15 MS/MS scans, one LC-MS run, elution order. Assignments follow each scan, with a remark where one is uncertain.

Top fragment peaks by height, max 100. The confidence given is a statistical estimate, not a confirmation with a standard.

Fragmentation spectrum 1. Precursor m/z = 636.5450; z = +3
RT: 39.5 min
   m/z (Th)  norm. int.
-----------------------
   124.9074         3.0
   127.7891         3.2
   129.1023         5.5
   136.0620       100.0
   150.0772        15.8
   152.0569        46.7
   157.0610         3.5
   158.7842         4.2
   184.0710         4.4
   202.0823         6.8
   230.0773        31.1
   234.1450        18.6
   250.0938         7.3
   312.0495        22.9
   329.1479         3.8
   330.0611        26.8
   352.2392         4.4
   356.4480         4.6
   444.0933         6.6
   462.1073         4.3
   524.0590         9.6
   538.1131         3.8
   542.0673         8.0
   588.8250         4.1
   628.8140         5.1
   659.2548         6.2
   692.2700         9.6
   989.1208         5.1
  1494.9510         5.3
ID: NDVDDEEVHGS(ph)S(ph)DDSK, 55%
Precursor neutral mass: 1906.613 Da
Peaks accounted for:
* 234.1450 = y2
* 230.0773 = b2
* 329.1479 = b3
* 129.1023 = y1-H2O
* 202.0823 = a2

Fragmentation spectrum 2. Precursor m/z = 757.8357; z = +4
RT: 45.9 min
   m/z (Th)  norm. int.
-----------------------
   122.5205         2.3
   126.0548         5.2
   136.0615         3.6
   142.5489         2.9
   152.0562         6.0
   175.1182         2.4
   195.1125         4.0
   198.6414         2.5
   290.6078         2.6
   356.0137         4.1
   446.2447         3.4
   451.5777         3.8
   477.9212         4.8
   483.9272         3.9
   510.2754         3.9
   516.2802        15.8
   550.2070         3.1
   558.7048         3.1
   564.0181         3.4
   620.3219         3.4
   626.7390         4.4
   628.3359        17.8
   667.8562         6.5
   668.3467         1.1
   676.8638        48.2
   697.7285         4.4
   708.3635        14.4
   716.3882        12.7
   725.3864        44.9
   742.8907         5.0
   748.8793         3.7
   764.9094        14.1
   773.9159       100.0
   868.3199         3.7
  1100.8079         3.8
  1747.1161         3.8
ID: (pyro)-QRS(ph)HSGTS(ph)PDNTAPPPPPPRPQPSHSR, 15%; or (pyro)-QRSHS(ph)GTS(ph)PDNTAPPPPPPRPQPSHSR, 10%; or (pyro)-QRSHSGTS(ph)PDNT(ph)APPPPPPRPQPSHSR, 10%; or (pyro)-QRS(ph)HSGTSPDNT(ph)APPPPPPRPQPSHSR, 5%
Precursor neutral mass: 3027.314 Da
Peaks accounted for, taking the likeliest candidate:
* 175.1182 = y1
* 628.3359 = y11++
* 676.8638 = y12++
* 451.5777 = y12+++
* 725.3864 = y13++
* 483.9272 = y13+++
* 773.9159 = y14++
* 516.2802 = y14+++
* 667.8562 = y12-H2O++
* 668.3467 = y12-NH3++
* 716.3882 = y13-H2O++
* 764.9094 = y14-H2O++
* 697.7285 = b12-NH3++
* 195.1125 = internal PP

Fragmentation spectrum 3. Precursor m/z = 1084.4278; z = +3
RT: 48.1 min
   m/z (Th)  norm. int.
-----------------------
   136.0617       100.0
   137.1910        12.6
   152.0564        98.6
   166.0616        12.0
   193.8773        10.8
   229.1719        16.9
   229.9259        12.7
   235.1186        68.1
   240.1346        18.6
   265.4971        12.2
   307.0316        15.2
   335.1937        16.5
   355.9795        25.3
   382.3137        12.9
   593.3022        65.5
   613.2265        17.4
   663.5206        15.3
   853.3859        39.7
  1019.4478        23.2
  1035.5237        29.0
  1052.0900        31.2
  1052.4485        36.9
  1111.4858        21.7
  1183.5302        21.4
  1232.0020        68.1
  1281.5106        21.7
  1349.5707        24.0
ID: GSLTPHPAAC(cam)DKDGQT(ph)DS(ph)AAEESSSQETSK, 30%; or GSLT(ph)PHPAAC(cam)DKDGQTDS(ph)AAEESSSQETSK, 10%
Precursor neutral mass: 3250.262 Da
Peaks accounted for, taking the likeliest candidate:
* 335.1937 = y3
* 853.3859 = y8
* 1111.4858 = y10
* 593.3022 = b6
* 240.1346 = b3-H2O
* 1281.5106 = b25-H3PO4++

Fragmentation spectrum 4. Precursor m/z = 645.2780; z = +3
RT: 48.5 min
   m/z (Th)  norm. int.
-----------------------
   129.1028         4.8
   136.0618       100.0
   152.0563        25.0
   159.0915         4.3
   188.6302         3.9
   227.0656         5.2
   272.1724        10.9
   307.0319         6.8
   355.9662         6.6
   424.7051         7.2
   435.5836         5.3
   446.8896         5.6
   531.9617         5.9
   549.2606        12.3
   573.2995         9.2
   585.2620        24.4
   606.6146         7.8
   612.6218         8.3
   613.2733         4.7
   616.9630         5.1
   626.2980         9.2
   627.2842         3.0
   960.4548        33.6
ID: TERDT(ph)PGHGSGWAETPR, 75%; or T(ph)ERDTPGHGSGWAETPR, 15%
Precursor neutral mass: 1932.812 Da
Peaks accounted for, taking the likeliest candidate:
* 272.1724 = y2
* 573.2995 = y5
* 960.4548 = y9
* 549.2606 = y10++
* 626.2980 = y12++
* 585.2620 = b5-H3PO4
* 612.6218 = parent-H3PO4+++
* 159.0915 = imm. W

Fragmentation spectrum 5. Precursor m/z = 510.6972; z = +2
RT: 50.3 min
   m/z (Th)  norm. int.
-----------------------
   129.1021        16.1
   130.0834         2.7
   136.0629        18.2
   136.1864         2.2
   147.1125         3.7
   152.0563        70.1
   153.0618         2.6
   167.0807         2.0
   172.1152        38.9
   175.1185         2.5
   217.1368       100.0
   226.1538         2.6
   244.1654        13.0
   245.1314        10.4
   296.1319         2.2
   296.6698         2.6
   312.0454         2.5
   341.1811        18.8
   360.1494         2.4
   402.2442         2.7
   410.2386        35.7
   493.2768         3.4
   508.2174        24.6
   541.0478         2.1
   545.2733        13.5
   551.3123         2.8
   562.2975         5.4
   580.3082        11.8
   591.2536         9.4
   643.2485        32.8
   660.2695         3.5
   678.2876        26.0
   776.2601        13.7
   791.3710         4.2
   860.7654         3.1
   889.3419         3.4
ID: MIST(ph)PS(ph)PK, 90%; or MIS(ph)TPS(ph)PK, 5%
Modified residues: phosphorylation on T4 and phosphorylation on S6; Precursor neutral mass: 1019.380 Da; Residues whose order the peaks leave open: S3-T4, P5-S6
Peaks accounted for, taking the likeliest candidate:
* 147.1125 = y1
* 244.1654 = y2
* 508.2174 = y4
* 776.2601 = y6
* 889.3419 = y7
* 245.1314 = b2
* 129.1021 = y1-H2O
* 226.1538 = y2-H2O
* 410.2386 = y4-H3PO4
* 591.2536 = y5-H3PO4
* 296.1319 = y5-H3PO4++
* 678.2876 = y6-H3PO4
* 791.3710 = y7-H3PO4
* 217.1368 = a2

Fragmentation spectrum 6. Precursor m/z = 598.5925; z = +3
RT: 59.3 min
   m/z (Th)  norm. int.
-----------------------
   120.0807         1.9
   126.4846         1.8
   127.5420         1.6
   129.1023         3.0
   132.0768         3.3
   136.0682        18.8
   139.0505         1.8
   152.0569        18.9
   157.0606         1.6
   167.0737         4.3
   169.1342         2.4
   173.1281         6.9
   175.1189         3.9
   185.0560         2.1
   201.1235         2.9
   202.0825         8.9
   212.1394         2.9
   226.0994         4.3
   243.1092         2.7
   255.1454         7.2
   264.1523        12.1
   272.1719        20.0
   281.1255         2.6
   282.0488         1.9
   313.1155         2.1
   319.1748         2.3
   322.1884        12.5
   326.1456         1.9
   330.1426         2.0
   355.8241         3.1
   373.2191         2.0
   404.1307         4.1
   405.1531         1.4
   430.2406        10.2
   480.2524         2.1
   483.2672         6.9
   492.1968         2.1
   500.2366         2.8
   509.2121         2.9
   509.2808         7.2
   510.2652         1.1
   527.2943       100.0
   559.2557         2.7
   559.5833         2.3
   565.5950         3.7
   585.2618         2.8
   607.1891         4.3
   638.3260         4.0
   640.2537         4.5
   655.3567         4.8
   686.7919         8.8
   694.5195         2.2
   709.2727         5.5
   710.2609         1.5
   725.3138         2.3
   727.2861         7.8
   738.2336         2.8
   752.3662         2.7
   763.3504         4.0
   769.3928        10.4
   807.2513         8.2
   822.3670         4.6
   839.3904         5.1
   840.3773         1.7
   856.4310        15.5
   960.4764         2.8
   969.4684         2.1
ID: NS(ph)PNNMSLSNQPGTPR, 99%
Modified residues: phosphorylation on S2; Precursor neutral mass: 1792.756 Da; Residues whose order the peaks leave open: N1-S2, P3-N5, S7-L8
Peaks accounted for:
* 175.1189 = y1
* 272.1719 = y2
* 373.2191 = y3
* 430.2406 = y4
* 527.2943 = y5
* 264.1523 = y5++
* 655.3567 = y6
* 769.3928 = y7
* 856.4310 = y8
* 282.0488 = b2
* 607.1891 = b5
* 738.2336 = b6
* 255.1454 = y2-NH3
* 509.2808 = y5-H2O
* 510.2652 = y5-NH3
* 638.3260 = y6-NH3
* 319.1748 = y6-H2O++
* 752.3662 = y7-NH3
* 839.3904 = y8-NH3
* 281.1255 = b3-H3PO4
* 509.2121 = b5-H3PO4
* 640.2537 = b6-H3PO4
* 727.2861 = b7-H3PO4
* 807.2513 = b7-H2O
* 173.1281 = internal SL-CO
* 201.1235 = internal SL
* 202.0825 = internal SN
* 243.1092 = internal NQ
* 326.1456 = internal PNN
* 330.1426 = internal SNQ

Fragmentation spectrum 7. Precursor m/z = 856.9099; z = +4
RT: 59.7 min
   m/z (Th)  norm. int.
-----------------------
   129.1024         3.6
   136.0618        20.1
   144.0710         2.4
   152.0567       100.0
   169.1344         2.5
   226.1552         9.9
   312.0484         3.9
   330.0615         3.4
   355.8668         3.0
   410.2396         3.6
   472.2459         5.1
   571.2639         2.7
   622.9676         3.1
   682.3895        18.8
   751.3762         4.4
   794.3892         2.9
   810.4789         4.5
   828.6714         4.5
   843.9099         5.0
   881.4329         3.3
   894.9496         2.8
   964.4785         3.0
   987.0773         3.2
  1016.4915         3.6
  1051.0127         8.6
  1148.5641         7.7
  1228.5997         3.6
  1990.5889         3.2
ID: KPTT(ph)PLKTT(ph)PVASQQNASSVC(cam)EEKPIPAER, 40%; or KPT(ph)TPLKTT(ph)PVASQQNASSVC(cam)EEKPIPAER, 15%; or KPTT(ph)PLKT(ph)TPVASQQNASSVC(cam)EEKPIPAER, 10%; or KPTTPLKT(ph)T(ph)PVASQQNASSVC(cam)EEKPIPAER, 5%
Precursor neutral mass: 3423.610 Da
Peaks accounted for, taking the likeliest candidate:
* 472.2459 = y4
* 682.3895 = y6
* 810.4789 = y7
* 1228.5997 = y10
* 751.3762 = y13++
* 843.9099 = y15++
* 1051.0127 = y19++
* 226.1552 = b2
* 144.0710 = y2-NH3++
* 410.2396 = b4-H3PO4

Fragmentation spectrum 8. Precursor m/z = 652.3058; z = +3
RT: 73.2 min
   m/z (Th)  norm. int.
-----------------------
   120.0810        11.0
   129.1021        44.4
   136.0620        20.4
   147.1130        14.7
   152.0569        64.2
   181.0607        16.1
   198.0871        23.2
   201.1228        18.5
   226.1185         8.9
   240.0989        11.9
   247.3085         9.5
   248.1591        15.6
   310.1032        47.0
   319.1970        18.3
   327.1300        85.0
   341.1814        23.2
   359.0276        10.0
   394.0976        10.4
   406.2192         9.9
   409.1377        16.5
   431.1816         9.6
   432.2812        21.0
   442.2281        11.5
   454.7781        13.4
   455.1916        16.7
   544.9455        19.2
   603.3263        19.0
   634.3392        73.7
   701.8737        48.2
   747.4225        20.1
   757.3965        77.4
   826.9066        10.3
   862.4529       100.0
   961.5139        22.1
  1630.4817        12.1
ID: S(ph)QEQPDKTVDISDLATK, 99%
Modified residues: phosphorylation on S1; Precursor neutral mass: 1953.896 Da; Residues whose order the peaks leave open: S1-Q4, P5-T8, S12-D13
Peaks accounted for:
* 147.1130 = y1
* 248.1591 = y2
* 319.1970 = y3
* 432.2812 = y4
* 634.3392 = y6
* 747.4225 = y7
* 862.4529 = y8
* 961.5139 = y9
* 701.8737 = y13++
* 129.1021 = y1-H2O
* 757.3965 = y14-NH3++
* 198.0871 = b2-H3PO4
* 327.1300 = b3-H3PO4
* 455.1916 = b4-H3PO4
* 201.1228 = internal TV
* 226.1185 = internal QP
* 341.1814 = internal PDK
* 442.2281 = internal PDKT

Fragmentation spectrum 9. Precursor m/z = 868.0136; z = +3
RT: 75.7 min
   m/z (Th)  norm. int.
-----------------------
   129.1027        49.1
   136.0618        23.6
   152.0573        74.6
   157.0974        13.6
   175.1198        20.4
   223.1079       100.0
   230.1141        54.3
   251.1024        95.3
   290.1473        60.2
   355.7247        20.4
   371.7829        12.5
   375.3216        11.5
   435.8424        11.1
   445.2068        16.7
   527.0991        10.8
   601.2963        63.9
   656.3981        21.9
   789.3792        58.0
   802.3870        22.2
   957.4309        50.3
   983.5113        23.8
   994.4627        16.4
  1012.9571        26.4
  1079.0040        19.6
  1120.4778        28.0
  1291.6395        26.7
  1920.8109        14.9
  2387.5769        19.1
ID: SYLEGS(ph)S(ph)DNQLKDSESTPVDDR, 70%; or S(ph)YLEGS(ph)SDNQLKDSESTPVDDR, 5%
Precursor neutral mass: 2601.019 Da
Peaks accounted for, taking the likeliest candidate:
* 175.1198 = y1
* 290.1473 = y2
* 601.2963 = y5
* 789.3792 = y7
* 1120.4778 = y10
* 802.3870 = y14++
* 251.1024 = b2
* 223.1079 = a2

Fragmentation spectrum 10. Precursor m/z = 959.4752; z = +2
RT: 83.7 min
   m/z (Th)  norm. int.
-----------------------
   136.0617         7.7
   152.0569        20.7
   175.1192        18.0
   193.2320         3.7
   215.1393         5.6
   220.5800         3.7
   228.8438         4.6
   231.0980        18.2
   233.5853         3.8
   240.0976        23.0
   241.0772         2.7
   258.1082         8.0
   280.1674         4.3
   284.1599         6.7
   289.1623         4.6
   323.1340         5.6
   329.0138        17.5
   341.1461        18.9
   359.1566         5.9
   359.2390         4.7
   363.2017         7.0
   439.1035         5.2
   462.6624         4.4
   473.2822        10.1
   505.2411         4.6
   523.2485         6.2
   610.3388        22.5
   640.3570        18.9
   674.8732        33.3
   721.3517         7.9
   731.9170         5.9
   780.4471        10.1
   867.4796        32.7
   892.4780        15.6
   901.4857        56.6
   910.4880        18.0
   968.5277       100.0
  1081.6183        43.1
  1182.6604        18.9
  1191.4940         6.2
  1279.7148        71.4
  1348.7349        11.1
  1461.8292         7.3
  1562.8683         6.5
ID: EQTLS(ph)PTITSGLHNIAR, 99%
Modified residues: phosphorylation on S5; Precursor neutral mass: 1916.936 Da; Residues whose order the peaks leave open: E1-Q2, L4-S5, G11-L12, I15-A16
Peaks accounted for:
* 175.1192 = y1
* 359.2390 = y3
* 473.2822 = y4
* 610.3388 = y5
* 780.4471 = y7
* 867.4796 = y8
* 968.5277 = y9
* 1081.6183 = y10
* 1182.6604 = y11
* 1279.7148 = y12
* 640.3570 = y12++
* 258.1082 = b2
* 359.1566 = b3
* 1348.7349 = y13-H3PO4
* 674.8732 = y13-H3PO4++
* 1461.8292 = y14-H3PO4
* 1562.8683 = y15-H3PO4
* 240.0976 = b2-H2O
* 341.1461 = b3-H2O
* 910.4880 = parent-H3PO4++
* 215.1393 = internal TL

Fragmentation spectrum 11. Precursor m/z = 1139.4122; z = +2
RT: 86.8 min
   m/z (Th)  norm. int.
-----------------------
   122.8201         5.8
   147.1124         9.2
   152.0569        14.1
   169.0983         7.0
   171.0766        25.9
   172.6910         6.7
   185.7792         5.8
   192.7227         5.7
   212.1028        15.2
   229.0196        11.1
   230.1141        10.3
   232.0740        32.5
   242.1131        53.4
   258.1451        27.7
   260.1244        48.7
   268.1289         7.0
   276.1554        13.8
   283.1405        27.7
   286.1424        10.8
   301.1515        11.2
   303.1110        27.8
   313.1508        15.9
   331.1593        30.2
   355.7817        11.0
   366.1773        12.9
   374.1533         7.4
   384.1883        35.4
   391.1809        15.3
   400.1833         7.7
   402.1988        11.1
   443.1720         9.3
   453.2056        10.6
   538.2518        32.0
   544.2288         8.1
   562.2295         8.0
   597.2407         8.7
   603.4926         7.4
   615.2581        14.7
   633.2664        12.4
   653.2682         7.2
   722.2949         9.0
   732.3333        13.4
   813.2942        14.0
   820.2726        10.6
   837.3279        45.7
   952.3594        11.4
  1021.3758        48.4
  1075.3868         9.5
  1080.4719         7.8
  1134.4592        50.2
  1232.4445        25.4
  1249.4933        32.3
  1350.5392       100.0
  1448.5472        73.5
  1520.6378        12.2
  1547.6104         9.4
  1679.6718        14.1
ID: TSAAAC(cam)AVTDLS(ph)DDS(ph)DFDEK, 70%; or TSAAAC(cam)AVT(ph)DLSDDS(ph)DFDEK, 25%
Precursor neutral mass: 2276.810 Da
Peaks accounted for, taking the likeliest candidate:
* 147.1124 = y1
* 276.1554 = y2
* 391.1809 = y3
* 538.2518 = y4
* 653.2682 = y5
* 820.2726 = y6
* 260.1244 = b3
* 331.1593 = b4
* 402.1988 = b5
* 562.2295 = b6
* 633.2664 = b7
* 732.3333 = b8
* 258.1451 = y2-H2O
* 374.1533 = y3-NH3
* 722.2949 = y6-H3PO4
* 837.3279 = y7-H3PO4
* 952.3594 = y8-H3PO4
* 1232.4445 = y10-H3PO4
* 171.0766 = b2-H2O
* 242.1131 = b3-H2O
* 313.1508 = b4-H2O
* 384.1883 = b5-H2O
* 615.2581 = b7-H2O
* 212.1028 = internal SAA-H2O
* 230.1141 = internal SAA
* 232.0740 = internal AC(cam)
* 301.1515 = internal SAAA
* 303.1110 = internal AAC(cam)

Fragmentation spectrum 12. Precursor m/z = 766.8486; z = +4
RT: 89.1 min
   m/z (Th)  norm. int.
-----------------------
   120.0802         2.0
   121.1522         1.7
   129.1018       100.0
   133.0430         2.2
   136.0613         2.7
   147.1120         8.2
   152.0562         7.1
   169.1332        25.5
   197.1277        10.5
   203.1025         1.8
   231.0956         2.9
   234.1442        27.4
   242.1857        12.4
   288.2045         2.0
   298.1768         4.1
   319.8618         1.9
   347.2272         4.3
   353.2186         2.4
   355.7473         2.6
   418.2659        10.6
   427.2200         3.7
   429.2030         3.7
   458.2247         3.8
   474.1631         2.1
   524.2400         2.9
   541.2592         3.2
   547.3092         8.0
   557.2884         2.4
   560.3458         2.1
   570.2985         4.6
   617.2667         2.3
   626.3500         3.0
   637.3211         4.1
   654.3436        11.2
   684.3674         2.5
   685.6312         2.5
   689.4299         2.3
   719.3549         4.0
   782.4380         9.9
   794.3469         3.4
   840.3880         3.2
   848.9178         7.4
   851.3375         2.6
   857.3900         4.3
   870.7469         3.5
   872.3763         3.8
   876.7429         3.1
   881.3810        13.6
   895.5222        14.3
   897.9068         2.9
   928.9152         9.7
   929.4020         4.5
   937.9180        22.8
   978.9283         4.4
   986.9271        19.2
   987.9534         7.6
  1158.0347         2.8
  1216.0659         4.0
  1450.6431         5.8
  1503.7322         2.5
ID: IKPVTENLVLS(ph)SHTGFC(cam)QS(ph)SGDEALSK, 15%; or IKPVTENLVLS(ph)SHTGFC(cam)QSS(ph)GDEALSK, 10%; or IKPVTENLVLSSHTGFC(cam)QS(ph)S(ph)GDEALSK, 10%; or IKPVTENLVLSS(ph)HTGFC(cam)QS(ph)SGDEALSK, 10%
Precursor neutral mass: 3063.365 Da
Peaks accounted for, taking the likeliest candidate:
* 147.1120 = y1
* 234.1442 = y2
* 347.2272 = y3
* 418.2659 = y4
* 547.3092 = y5
* 719.3549 = y7
* 242.1857 = b2
* 782.4380 = b7
* 895.5222 = b8
* 129.1018 = y1-H2O
* 298.1768 = internal PVT
* 427.2200 = internal PVTE
* 458.2247 = internal TENL
* 541.2592 = internal PVTEN
* 654.3436 = internal PVTENL
* 120.0802 = imm. F
* 133.0430 = imm. C(cam)

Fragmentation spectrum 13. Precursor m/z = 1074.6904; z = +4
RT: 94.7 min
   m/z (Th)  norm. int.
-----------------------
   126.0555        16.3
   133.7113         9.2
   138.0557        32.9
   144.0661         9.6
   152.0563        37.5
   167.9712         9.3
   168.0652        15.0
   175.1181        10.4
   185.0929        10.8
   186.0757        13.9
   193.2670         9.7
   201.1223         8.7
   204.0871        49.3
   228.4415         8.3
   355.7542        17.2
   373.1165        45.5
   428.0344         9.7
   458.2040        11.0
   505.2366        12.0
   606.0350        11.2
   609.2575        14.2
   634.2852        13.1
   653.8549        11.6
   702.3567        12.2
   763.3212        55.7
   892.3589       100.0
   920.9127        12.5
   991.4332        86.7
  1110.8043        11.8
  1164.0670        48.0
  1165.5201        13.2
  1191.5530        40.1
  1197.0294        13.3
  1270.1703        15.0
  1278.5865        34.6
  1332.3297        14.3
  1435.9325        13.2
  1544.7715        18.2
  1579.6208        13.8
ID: LSSSEETESTQC(cam)C(cam)PGS(ph)PVAQTESPC(cam)DLSSIVEEENTDR, 15%; or LSSSEETESTQC(cam)C(cam)PGSPVAQTES(ph)PC(cam)DLSSIVEEENTDR, 15%; or LSS(ph)SEETESTQC(cam)C(cam)PGSPVAQTESPC(cam)DLSSIVEEENTDR, 5%; or LSSS(ph)EETESTQC(cam)C(cam)PGSPVAQTESPC(cam)DLSSIVEEENTDR, 5%
Precursor neutral mass: 4294.732 Da
Peaks accounted for, taking the likeliest candidate:
* 175.1181 = y1
* 505.2366 = y4
* 634.2852 = y5
* 763.3212 = y6
* 892.3589 = y7
* 991.4332 = y8
* 1191.5530 = y10
* 1278.5865 = y11
* 201.1223 = b2
* 185.0929 = internal SP
* 373.1165 = internal PC(cam)D

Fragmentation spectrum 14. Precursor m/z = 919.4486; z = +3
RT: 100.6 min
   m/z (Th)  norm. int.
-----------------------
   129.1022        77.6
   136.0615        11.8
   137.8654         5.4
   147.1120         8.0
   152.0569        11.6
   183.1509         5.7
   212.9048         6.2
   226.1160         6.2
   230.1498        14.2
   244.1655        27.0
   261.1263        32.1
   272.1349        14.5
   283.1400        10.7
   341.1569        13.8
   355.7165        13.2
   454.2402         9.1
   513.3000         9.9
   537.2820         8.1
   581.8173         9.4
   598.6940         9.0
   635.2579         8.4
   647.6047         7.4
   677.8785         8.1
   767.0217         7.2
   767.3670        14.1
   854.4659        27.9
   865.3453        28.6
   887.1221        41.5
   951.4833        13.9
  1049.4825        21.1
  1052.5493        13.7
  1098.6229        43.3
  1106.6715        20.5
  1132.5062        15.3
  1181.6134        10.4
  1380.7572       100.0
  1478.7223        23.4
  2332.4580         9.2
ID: RDS(ph)ITPDIATKPGQPLFLDSIS(ph)PK, 45%; or RDS(ph)ITPDIATKPGQPLFLDS(ph)ISPK, 40%
Precursor neutral mass: 2755.324 Da
Peaks accounted for, taking the likeliest candidate:
* 147.1120 = y1
* 244.1655 = y2
* 1478.7223 = y13
* 1052.5493 = y19++
* 272.1349 = b2
* 865.3453 = b7
* 1049.4825 = b9
* 129.1022 = y1-H2O
* 513.3000 = y5-H3PO4
* 1098.6229 = y10-H3PO4
* 1380.7572 = y13-H3PO4
* 341.1569 = b3-H3PO4
* 454.2402 = b4-H3PO4
* 635.2579 = b5-H2O
* 767.3670 = b7-H3PO4
* 951.4833 = b9-H3PO4
* 1132.5062 = b10-H2O
* 230.1498 = internal TK
* 283.1400 = internal PGQ

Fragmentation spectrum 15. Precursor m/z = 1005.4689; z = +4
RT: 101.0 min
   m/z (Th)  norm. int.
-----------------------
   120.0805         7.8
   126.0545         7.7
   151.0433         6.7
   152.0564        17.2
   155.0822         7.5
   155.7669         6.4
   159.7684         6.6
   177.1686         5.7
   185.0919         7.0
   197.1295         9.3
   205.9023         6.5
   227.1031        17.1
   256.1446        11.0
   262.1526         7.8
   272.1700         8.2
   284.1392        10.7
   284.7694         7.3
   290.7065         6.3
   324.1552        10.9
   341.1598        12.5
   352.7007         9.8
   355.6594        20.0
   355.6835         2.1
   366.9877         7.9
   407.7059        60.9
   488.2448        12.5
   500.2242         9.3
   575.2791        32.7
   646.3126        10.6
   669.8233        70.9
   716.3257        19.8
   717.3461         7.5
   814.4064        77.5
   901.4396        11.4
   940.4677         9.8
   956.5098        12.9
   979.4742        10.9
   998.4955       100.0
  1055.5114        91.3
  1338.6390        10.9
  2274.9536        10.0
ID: QSHFPETLGPPSASS(ph)PESPVLAASPEPWGPSPAASPESR, 25%; or QSHFPETLGPPSASSPES(ph)PVLAASPEPWGPSPAASPESR, 25%; or QSHFPETLGPPSASSPESPVLAAS(ph)PEPWGPSPAASPESR, 20%; or QSHFPETLGPPSAS(ph)SPESPVLAASPEPWGPSPAASPESR, 5%
Precursor neutral mass: 4017.846 Da
Peaks accounted for, taking the likeliest candidate:
* 262.1526 = y2
* 488.2448 = y4
* 575.2791 = y5
* 646.3126 = y6
* 717.3461 = y7
* 814.4064 = y8
* 407.7059 = y8++
* 901.4396 = y9
* 998.4955 = y10
* 1055.5114 = y11
* 1338.6390 = y13
* 669.8233 = y13++
* 500.2242 = b4
* 940.4677 = b8
* 979.4742 = b9-H2O
* 155.0822 = internal GP
* 185.0919 = internal PS
* 197.1295 = internal PV
* 227.1031 = internal PE
* 256.1446 = internal PW-CO
* 284.1392 = internal PW
* 324.1552 = internal PEP
* 341.1598 = internal PWG
* 120.0805 = imm. F

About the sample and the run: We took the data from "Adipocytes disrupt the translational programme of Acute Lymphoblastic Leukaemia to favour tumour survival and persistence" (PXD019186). Sample origin: Homo sapiens. Protease for the digest: trypsin. The mass spectrometer was Q Exactive.